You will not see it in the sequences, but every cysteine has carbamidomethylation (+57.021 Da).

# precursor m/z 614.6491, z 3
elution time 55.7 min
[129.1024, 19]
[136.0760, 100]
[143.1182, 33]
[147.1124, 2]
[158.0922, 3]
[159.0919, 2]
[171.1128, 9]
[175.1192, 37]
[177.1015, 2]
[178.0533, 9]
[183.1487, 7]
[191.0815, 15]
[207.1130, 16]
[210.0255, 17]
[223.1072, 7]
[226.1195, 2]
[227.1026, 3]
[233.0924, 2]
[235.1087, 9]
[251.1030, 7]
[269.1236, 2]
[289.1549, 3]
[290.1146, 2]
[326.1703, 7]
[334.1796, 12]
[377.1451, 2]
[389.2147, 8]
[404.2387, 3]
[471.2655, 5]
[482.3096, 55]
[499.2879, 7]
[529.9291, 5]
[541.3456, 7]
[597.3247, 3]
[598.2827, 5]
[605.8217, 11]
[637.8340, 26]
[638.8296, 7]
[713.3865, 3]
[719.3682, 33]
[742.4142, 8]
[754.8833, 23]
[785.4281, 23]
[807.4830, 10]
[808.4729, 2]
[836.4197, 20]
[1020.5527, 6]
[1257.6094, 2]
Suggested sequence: GIYAYGFERPSAVQQR [0.90]
Modified residues: none | Chemical formula: C83H124N24O24 | Intensity explained: 58% | Source protein: RNA helicase (BN1205_077710, B9PLI2) | Protein positions: 36-51 | Observed mass: 1840.925 Da | Order not fixed by the main ion series: G1-I2, G6-E8, P10-Q15
Peak assignments: 175.1192 y1 | 785.4281 y7 | 471.2655 y8^2+ | 637.8340 y11^2+ | 719.3682 y12^2+ | 754.8833 y13^2+ | 836.4197 y14^2+ | 171.1128 b2 | 334.1796 b3 | 158.0922 y1-17 | 143.1182 a2 | 207.1130 internal YA-28 | 235.1087 internal YA | 136.0760 imm(Y)

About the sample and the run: Sample: Toxoplasma gondii RH. Sample conditions: strain: RH; material: tachyzoites (purified from human foreskin fibroblasts); treatment: biotin 160 µM; time: 18 h; medium: D10 medium on human foreskin fibroblasts; extract: streptavidin pull-down of biotinylated proteins, on-bead trypsin digest. Protease for the digest: trypsin. Measured on Q Exactive.